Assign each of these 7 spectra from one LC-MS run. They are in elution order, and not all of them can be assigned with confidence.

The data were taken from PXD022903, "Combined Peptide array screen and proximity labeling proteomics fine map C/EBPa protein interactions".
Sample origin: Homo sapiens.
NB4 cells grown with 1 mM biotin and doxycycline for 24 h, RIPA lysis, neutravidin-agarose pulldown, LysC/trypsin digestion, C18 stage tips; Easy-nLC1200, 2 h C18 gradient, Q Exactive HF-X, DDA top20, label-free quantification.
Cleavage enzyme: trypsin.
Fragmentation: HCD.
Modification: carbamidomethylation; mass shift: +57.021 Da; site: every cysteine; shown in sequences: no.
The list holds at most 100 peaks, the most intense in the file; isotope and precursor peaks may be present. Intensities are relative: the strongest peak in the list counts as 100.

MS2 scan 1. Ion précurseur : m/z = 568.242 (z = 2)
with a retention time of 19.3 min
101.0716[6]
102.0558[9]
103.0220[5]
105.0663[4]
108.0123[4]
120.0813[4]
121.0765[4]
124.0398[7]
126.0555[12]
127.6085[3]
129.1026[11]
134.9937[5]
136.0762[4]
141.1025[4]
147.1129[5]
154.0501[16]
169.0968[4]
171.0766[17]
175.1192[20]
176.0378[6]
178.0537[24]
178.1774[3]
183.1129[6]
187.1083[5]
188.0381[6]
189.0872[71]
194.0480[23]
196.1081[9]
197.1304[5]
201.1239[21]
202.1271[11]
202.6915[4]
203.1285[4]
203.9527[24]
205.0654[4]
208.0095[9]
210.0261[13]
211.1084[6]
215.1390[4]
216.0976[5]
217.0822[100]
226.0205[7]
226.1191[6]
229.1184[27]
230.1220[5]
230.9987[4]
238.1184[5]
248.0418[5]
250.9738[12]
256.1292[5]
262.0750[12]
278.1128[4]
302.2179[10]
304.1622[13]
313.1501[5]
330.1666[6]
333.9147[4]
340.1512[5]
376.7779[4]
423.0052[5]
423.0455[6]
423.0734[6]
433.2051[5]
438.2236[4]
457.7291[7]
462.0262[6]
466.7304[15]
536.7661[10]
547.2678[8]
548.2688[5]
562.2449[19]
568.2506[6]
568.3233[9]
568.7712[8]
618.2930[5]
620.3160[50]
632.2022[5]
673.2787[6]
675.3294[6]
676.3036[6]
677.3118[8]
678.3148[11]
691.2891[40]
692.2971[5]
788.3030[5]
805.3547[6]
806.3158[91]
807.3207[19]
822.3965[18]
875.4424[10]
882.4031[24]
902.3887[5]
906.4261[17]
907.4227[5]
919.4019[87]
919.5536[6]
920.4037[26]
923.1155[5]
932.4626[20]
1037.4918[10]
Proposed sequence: SELDEEEER
Confidence in the match: 0.99
Close rivals: none in contention
Explained intensity: 46% | Source protein: Jun dimerization protein 2 (JDP2, Q8WYK2) | Order taken from the database: S1-E2
Explained peaks:
immonium E 102.0558
y1 175.1192
a2 189.0872
internal LD-CO 201.1239
b2 217.0822
internal LD 229.1184
internal LD 13C 230.1220
y2 304.1622
b3 330.1666
y3 433.2051
y4 562.2449
y5-H2O 673.2787
y5 691.2891
y5 13C 692.2971
y6-H2O 788.3030
y6 806.3158
y6 13C 807.3207
y7 919.4019
y7 13C 920.4037

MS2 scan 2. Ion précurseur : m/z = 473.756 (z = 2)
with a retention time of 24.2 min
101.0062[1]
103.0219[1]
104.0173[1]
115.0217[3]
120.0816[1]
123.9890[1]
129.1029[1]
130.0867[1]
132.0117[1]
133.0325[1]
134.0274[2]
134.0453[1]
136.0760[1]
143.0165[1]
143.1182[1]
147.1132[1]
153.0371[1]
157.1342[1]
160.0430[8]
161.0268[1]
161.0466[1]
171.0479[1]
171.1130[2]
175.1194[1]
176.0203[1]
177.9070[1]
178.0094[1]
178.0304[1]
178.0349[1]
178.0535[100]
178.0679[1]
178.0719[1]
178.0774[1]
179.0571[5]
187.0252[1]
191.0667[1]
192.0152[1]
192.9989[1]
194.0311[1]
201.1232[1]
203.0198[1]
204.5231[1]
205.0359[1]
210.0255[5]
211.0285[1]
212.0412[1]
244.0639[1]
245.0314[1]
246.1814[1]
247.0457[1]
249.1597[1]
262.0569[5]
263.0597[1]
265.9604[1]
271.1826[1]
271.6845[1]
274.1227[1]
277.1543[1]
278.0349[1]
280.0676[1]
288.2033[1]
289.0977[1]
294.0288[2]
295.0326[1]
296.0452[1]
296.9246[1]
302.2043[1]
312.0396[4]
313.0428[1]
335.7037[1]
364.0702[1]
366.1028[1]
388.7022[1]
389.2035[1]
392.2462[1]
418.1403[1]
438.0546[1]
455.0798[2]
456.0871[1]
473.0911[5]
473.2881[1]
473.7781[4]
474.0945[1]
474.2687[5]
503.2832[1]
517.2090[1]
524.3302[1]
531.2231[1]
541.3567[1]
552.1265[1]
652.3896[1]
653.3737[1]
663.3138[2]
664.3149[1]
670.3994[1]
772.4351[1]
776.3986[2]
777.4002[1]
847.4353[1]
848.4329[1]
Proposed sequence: VAICQEVK
Confidence in the match: 0.90
Close rivals: none in contention
Explained intensity: 6% | Source protein: Zinc finger protein 217 (ZNF217, O75362) | Order taken from the database: Q5-E6
Explained peaks:
y1-H2O 129.1029
y1-NH3 130.0867
a2 143.1182
y1 147.1132
b2 171.1130
y2 246.1814
y6^2+ 388.7022
y6^2+ 13C 389.2035
y4 503.2832
y5 663.3138
y5 13C 664.3149
y6 776.3986
y6 13C 777.4002
y7 847.4353
y7 13C 848.4329

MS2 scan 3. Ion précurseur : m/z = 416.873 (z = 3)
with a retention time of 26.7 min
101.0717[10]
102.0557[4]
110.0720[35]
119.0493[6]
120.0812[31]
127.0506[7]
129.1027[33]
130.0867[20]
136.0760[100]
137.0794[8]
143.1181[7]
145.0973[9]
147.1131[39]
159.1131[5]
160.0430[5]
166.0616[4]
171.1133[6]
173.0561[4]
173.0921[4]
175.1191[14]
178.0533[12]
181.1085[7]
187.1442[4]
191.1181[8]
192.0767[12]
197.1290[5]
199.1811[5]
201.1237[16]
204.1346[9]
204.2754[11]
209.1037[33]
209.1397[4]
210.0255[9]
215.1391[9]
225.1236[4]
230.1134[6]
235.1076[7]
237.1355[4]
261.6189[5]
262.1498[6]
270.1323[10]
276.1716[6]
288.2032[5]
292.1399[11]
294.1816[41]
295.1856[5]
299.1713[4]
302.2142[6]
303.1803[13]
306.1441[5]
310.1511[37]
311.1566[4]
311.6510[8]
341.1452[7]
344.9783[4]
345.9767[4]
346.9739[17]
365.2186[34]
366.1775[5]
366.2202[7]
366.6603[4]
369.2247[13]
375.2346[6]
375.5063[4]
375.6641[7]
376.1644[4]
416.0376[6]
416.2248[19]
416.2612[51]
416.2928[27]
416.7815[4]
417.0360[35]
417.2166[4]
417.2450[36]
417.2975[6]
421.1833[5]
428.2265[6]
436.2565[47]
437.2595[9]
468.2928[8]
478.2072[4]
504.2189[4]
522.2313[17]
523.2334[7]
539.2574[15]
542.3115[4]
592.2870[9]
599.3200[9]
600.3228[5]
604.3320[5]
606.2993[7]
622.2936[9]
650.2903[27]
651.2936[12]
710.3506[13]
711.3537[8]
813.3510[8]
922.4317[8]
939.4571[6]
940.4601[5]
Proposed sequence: TAHPDQYAAFK
Confidence in the match: 0.99
Close rivals: none in contention
Explained intensity: 56% | Source protein: Zinc finger protein 292 (ZNF292, O60281) | Order taken from the database: T1-A2, P4-D5
Explained peaks:
immonium Q 101.0717
immonium H 110.0720
immonium F 120.0812
y1-H2O 129.1027
y1-NH3 130.0867
immonium Y 136.0760
immonium Y 13C 137.0794
a2 145.0973
y1 147.1131
b2 173.0921
internal AH-CO 181.1085
internal AH 209.1037
internal YA 235.1076
b5^2+ 261.6189
y2-H2O 276.1716
b3-H2O 292.1399
y2 294.1816
y2 13C 295.1856
internal YAA 306.1441
b3 310.1511
b3 13C 311.1566
internal PDQ 341.1452
y3 365.2186
y3 13C 366.2202
internal AHPD 421.1833
y4 436.2565
y4 13C 437.2595
internal HPDQ 478.2072
b5-H2O 504.2189
b5 522.2313
b5 13C 523.2334
y5 599.3200
y5 13C 600.3228
a6 622.2936
b6 650.2903
b6 13C 651.2936
y6-NH3 710.3506
y6-NH3 13C 711.3537
b7 813.3510
y8-NH3 922.4317
y8 939.4571
y8 13C 940.4601

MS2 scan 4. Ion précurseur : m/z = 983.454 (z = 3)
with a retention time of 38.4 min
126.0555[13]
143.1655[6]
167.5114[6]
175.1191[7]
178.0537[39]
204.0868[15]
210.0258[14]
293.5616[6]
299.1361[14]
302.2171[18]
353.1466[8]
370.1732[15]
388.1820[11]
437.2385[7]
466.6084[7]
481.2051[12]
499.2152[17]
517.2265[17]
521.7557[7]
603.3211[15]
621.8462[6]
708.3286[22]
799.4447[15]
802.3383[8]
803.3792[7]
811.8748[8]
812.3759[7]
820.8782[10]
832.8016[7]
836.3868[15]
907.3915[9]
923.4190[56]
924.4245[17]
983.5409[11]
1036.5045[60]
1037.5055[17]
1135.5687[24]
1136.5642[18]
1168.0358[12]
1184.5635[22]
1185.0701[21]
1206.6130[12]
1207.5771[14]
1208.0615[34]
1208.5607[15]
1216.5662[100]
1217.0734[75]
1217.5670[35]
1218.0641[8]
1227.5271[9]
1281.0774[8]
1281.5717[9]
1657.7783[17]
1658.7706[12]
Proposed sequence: GATSAEPGSSNHTNM(+15.99)GNLAVLSQGNTSSSR
Confidence in the match: 0.90
Close rivals: none in contention
Explained intensity: 69% | Source protein: Zinc finger protein 281 (ZNF281, Q9Y2X9) | Order taken from the database: G1-A5, G8-L18, G24-S29
Explained peaks:
y1 175.1191
b4-H2O 299.1361
b5-H2O 370.1732
b5 388.1820
b6-H2O 499.2152
b6 517.2265
y7 708.3286
y8 836.3868
b19^2+ 907.3915
y9 923.4190
y9 13C 924.4245
y10 1036.5045
y10 13C 1037.5055
y11 1135.5687
y11 13C 1136.5642
y23^2+ 1168.0358
y24-CH4SO^2+ 1184.5635
y24-CH4SO^2+ 13C 1185.0701
y12 1206.6130
y24-NH3^2+ 1208.0615
y24-NH3^2+ 13C 1208.5607
y24^2+ 1216.5662
y24^2+ 13C 1217.0734
y24^2+ 13C2 1217.5670
y24^2+ 13C3 1218.0641
y25^2+ 1281.0774
y25^2+ 13C 1281.5717

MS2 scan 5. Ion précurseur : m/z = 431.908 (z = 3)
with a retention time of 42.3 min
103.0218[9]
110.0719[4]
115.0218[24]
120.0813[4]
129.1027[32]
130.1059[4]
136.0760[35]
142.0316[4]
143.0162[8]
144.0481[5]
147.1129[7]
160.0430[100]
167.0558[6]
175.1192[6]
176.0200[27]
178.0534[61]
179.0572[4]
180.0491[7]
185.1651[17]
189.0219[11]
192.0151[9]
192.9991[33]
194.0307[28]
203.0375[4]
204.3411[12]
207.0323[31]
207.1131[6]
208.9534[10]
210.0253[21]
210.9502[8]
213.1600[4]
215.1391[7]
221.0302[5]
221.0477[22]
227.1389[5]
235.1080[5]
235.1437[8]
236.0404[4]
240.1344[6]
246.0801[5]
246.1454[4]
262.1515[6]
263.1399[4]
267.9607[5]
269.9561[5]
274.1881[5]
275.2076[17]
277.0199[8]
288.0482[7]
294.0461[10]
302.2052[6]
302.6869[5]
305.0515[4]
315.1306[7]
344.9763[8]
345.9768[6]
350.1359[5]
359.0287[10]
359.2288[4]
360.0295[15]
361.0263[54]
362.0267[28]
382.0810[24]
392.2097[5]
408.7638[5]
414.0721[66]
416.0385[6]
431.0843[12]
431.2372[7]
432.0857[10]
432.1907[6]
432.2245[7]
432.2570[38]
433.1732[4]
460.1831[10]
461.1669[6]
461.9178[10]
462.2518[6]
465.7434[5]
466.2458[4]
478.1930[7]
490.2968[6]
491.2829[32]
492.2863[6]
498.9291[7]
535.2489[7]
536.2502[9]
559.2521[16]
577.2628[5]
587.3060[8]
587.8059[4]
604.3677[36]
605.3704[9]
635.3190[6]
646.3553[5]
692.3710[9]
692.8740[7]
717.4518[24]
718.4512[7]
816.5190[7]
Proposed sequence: SNFEVLSELKK
Confidence in the match: 0.65
Close rivals: SNFELVSELKK (0.10)
Explained peaks, assuming the first:
immonium F 120.0813
y1-H2O 129.1027
y1-H2O 13C 130.1059
y1 147.1129
y2 275.2076
y5^2+ 302.6869
y6^2+ 359.2288
y7^2+ 408.7638
b4-H2O 460.1831
b4-NH3 461.1669
b4 478.1930
b5-H2O 559.2521
b5 577.2628
y5 604.3677
y5 13C 605.3704
y6 717.4518
y6 13C 718.4512
y7 816.5190

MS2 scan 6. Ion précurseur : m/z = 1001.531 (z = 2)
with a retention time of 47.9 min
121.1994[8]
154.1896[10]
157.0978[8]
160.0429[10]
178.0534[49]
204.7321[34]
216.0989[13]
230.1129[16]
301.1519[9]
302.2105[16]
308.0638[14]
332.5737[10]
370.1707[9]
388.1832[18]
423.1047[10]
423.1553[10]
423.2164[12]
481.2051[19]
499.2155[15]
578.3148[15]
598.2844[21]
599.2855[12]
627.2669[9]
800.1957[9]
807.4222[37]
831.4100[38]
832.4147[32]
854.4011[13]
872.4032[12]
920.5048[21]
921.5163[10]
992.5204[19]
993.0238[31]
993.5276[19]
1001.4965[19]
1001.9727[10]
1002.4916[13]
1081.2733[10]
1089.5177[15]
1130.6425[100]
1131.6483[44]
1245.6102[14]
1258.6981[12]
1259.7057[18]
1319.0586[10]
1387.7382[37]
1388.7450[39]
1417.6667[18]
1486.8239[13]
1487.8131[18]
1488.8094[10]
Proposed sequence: QTASQVEQPIITQGSSVTK
Confidence in the match: 0.99
Close rivals: none in contention
Explained intensity: 56% | Source protein: BRCA2-interacting transcriptional repressor EMSY (EMSY, Q7Z589) | Order taken from the database: Q1-T2, P9-I10, T12-Q13, G14-K19
Explained peaks:
internal SQ 216.0989
b2 230.1129
b3 301.1519
b4-H2O 370.1707
b4 388.1832
b5-NH3 499.2155
y6 578.3148
b6-NH3 598.2844
b6-NH3 13C 599.2855
y8 807.4222
b8-H2O 854.4011
b8 872.4032
y9 920.5048
y9 13C 921.5163
precursor-H2O^2+ 992.5204
precursor-NH3^2+ 993.0238
precursor-NH3^2+ 13C 993.5276
y11 1130.6425
y11 13C 1131.6483
y12 1258.6981
y12 13C 1259.7057
y13 1387.7382
y13 13C 1388.7450
y14 1486.8239

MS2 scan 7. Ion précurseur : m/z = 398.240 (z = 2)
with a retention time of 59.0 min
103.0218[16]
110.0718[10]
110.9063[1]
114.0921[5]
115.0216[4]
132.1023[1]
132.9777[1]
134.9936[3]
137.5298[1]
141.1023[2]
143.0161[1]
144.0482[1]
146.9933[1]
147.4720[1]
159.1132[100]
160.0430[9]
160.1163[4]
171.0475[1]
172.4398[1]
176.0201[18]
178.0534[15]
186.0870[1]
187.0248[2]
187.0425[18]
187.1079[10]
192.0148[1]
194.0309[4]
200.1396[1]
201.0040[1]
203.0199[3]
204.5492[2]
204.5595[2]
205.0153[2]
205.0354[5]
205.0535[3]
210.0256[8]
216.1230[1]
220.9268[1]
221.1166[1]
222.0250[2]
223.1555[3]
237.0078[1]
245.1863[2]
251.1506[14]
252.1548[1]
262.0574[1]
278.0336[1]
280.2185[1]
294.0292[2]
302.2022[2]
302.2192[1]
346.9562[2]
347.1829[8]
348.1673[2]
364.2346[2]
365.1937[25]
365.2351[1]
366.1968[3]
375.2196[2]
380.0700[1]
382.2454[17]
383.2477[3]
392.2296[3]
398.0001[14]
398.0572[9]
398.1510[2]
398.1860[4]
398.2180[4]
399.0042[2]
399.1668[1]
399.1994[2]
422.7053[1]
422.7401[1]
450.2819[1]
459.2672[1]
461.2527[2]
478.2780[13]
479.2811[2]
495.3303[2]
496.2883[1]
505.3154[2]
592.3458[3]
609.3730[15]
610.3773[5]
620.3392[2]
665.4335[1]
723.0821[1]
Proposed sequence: IEPRLPA
Confidence in the match: 0.70
Close rivals: none in contention
Explained peaks:
y2 187.1079
b4-H2O 478.2780
b4-H2O 13C 479.2811
b4 496.2883
b5-NH3 592.3458
b5 609.3730
b5 13C 610.3773